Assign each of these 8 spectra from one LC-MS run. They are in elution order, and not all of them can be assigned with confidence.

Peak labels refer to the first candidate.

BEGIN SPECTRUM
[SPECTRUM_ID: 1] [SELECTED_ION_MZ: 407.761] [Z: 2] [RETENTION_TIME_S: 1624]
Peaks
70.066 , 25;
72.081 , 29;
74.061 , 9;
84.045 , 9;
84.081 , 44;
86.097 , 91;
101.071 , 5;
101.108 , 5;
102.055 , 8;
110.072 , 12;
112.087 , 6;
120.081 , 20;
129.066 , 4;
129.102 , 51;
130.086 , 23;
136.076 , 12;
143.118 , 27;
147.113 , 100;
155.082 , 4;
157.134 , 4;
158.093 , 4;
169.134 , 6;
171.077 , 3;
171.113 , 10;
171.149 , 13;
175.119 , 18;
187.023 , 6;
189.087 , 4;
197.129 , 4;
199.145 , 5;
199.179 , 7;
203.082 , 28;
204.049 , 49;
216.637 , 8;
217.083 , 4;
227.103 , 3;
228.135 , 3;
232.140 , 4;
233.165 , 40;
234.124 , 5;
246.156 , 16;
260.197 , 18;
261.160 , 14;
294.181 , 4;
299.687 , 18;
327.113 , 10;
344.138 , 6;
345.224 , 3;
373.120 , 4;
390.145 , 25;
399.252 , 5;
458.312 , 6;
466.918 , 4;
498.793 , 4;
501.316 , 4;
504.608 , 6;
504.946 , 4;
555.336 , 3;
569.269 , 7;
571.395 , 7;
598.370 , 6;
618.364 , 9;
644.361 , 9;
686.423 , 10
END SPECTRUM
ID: none found

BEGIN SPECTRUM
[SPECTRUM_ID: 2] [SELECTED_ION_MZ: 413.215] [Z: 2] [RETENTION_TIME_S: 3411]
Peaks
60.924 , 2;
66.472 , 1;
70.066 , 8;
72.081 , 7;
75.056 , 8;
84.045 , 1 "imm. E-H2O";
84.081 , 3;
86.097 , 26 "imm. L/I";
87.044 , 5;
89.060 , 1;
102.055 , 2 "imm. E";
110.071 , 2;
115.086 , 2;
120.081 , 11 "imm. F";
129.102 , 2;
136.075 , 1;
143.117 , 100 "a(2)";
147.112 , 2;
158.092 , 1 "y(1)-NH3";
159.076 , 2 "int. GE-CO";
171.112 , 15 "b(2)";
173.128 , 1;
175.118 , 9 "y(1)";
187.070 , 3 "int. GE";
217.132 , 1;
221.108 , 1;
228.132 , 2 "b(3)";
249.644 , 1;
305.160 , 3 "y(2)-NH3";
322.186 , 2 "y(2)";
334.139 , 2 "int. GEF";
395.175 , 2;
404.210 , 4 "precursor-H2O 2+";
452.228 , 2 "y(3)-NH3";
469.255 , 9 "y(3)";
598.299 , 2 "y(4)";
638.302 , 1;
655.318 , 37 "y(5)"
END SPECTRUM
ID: GIGEFFR - 99%
Calculated monoisotopic mass: 824.4181 Da

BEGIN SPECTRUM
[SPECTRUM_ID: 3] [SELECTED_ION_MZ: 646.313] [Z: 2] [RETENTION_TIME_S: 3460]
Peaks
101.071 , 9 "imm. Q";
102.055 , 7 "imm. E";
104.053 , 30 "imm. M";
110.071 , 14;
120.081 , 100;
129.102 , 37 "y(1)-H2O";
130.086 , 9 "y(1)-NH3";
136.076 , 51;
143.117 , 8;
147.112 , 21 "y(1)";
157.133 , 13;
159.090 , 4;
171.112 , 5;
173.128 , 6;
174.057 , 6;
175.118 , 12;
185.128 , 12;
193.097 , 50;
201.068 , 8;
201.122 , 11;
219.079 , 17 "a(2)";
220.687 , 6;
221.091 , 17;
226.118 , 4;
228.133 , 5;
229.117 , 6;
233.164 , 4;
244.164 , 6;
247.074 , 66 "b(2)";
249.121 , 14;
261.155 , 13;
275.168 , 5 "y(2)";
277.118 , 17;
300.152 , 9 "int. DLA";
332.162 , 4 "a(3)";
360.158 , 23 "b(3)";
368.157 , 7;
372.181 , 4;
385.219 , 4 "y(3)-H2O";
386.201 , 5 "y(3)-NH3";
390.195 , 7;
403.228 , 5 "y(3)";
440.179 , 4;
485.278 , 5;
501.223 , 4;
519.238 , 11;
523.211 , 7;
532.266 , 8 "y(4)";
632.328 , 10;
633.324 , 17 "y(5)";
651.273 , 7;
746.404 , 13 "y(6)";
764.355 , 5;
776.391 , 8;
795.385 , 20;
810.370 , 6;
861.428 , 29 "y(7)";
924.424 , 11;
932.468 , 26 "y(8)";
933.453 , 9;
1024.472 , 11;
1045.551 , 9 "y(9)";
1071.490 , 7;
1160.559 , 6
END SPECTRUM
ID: MDLADLTEQQK - 99%
Calculated monoisotopic mass: 1290.6126 Da
Further peaks fit a co-eluting peptide: YYRPTEVDFLQGDCTK, 3+, precursor 645.64. Ions: 651.273 = y(6), 764.355 = y(7), 810.370 = b(6), 1024.472 = b(8)

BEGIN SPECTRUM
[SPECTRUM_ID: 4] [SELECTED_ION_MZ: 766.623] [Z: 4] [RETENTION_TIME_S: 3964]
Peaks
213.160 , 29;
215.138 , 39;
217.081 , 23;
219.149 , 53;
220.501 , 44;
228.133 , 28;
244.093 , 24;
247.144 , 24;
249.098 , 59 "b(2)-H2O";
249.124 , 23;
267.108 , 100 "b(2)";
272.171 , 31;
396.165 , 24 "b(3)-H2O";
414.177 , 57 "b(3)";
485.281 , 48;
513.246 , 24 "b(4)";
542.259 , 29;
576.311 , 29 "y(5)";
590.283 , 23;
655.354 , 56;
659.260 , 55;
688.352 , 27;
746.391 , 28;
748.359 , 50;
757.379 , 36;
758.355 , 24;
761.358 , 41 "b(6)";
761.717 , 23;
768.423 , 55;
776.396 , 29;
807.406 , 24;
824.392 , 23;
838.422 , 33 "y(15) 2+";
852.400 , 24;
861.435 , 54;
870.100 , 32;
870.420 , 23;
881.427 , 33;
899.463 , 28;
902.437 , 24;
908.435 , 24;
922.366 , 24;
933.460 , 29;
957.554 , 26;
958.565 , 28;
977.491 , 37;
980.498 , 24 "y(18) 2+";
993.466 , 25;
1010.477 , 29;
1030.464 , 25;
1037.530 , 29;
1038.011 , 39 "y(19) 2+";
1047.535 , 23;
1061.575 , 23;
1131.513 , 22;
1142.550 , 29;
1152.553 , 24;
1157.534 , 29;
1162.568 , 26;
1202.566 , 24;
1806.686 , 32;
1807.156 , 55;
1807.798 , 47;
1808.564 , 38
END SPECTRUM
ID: EHFVFTDIDGQVYHLTVEGNSVKDSAR - 90%
Calculated monoisotopic mass: 3062.4734 Da

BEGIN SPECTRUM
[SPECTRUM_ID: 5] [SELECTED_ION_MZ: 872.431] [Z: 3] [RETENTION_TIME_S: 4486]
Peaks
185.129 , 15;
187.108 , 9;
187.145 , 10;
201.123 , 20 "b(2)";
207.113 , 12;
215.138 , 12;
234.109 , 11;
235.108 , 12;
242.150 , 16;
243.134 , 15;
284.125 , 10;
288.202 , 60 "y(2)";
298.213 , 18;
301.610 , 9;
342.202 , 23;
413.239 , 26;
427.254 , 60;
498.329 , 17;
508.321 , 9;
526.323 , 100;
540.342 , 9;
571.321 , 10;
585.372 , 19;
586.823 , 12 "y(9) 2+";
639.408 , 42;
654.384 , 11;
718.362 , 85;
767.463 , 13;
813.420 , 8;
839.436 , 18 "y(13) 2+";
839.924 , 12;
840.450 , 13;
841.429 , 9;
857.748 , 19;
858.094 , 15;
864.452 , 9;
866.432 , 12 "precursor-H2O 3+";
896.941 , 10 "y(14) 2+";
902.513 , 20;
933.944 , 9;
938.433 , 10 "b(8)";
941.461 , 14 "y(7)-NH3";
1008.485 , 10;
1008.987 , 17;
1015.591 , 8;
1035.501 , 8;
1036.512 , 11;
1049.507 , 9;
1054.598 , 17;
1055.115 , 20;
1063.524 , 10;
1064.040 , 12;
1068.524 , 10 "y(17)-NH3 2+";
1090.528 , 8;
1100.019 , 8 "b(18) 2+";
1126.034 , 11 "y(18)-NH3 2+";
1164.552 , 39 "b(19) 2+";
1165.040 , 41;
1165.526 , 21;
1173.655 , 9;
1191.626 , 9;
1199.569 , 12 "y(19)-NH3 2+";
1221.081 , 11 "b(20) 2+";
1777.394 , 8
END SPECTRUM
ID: SIFDGFRDFQTETIRQEQELR - 90%
Calculated monoisotopic mass: 2614.2776 Da

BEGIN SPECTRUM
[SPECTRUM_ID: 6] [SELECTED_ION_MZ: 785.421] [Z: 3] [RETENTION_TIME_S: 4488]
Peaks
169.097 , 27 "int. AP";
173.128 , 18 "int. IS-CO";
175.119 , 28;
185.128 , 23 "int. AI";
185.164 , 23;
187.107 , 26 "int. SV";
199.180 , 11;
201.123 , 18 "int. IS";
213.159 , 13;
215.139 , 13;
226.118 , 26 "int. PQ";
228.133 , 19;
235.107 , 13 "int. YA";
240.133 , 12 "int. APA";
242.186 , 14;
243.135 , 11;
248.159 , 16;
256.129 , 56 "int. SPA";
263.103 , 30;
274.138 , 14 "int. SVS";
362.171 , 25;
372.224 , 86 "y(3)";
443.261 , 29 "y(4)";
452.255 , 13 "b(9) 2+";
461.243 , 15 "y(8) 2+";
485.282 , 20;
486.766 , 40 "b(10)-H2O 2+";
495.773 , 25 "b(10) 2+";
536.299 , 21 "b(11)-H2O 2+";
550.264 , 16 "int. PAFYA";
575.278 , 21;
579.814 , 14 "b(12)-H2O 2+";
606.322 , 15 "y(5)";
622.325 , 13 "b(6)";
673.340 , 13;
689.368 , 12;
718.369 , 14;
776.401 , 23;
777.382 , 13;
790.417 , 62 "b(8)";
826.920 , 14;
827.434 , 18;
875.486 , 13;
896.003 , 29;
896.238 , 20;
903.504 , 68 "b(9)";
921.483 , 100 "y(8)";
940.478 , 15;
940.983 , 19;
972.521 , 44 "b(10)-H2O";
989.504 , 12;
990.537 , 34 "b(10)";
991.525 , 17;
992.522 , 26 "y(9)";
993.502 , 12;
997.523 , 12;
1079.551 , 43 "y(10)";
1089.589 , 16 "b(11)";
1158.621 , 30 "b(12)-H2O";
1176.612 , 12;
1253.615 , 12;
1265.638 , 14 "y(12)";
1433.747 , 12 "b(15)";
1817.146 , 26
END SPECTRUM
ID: (ac)-AAPRPSPAISVSVSAPAFYAPQK - 99%
Calculated monoisotopic mass: 2353.2430 Da

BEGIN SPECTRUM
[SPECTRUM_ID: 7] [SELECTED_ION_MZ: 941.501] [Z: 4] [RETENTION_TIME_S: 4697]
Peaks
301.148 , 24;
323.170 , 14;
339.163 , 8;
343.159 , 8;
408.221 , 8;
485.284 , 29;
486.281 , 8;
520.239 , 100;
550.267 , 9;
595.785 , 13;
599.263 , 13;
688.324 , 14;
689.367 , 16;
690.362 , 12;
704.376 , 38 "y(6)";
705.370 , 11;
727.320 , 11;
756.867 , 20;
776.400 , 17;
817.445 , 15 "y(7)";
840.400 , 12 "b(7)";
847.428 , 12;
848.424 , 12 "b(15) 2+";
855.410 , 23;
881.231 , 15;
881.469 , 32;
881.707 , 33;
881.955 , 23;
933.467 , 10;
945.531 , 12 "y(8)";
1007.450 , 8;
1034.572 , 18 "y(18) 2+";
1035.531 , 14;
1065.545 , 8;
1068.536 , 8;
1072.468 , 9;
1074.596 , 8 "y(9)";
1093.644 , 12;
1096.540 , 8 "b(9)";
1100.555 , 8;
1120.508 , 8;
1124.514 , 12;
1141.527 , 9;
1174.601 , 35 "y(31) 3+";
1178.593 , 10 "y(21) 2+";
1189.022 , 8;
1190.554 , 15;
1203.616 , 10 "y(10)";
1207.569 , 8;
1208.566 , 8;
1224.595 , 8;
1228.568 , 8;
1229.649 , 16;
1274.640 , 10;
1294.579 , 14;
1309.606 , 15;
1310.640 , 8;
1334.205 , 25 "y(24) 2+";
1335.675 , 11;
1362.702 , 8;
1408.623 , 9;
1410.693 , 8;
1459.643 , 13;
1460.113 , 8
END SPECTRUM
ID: IQPKEEDQKPLTSSNPVLELELAEEKLPMTLSR - 60%

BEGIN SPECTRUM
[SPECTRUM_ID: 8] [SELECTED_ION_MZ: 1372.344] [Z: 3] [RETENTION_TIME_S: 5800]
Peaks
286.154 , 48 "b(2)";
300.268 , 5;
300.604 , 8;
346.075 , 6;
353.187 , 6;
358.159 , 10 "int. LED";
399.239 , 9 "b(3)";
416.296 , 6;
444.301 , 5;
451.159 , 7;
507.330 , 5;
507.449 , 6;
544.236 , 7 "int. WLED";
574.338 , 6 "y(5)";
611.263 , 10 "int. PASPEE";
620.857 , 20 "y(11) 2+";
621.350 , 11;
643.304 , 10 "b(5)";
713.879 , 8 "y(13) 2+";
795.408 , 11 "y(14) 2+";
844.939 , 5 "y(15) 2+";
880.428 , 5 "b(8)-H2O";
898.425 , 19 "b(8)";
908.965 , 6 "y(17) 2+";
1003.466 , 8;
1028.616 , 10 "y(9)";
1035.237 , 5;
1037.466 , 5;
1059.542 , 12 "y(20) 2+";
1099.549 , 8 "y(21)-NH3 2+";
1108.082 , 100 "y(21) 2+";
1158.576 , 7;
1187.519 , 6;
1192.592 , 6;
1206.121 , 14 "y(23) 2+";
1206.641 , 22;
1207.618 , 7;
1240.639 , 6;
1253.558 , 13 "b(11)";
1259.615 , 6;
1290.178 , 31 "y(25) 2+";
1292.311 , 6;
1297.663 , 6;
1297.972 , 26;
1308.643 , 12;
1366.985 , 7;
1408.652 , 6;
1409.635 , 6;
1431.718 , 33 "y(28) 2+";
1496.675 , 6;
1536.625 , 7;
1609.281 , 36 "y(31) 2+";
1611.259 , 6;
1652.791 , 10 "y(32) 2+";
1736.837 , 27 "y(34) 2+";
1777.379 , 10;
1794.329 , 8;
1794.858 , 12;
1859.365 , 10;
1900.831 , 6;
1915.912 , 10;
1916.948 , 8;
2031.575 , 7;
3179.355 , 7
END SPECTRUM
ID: VWLEDPASPEEPGEPAPVPPGFGAVYGEPDLVLEVSGRR - 90%
Calculated monoisotopic mass: 4114.0324 Da

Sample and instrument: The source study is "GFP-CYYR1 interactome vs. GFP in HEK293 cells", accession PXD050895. The biological material was derived from Homo sapiens. The study asks which proteins interact with the previously uncharacterised protein CYYR1. HEK293 cells were transfected with GFP-CYYR1 or GFP alone, and lysates were purified on GFP-Trap resin and compared by label-free quantitative proteomics, with five biological replicates per condition. GFP-Trap pull-down from transfected HEK293 lysates, on-bead trypsin/LysC digestion, C18 StageTip desalting; nanoLC (50 cm C18, 91 min gradient) on Q Exactive HF-X, data-dependent top-20 HCD, label-free quantification. Experimental condition: strain: HEK293; material: cell lysate; extract: GFP-Trap affinity pull-down. Enzyme used for proteolysis: trypsin. Spectra from Q Exactive HF-X, fragmentation method HCD.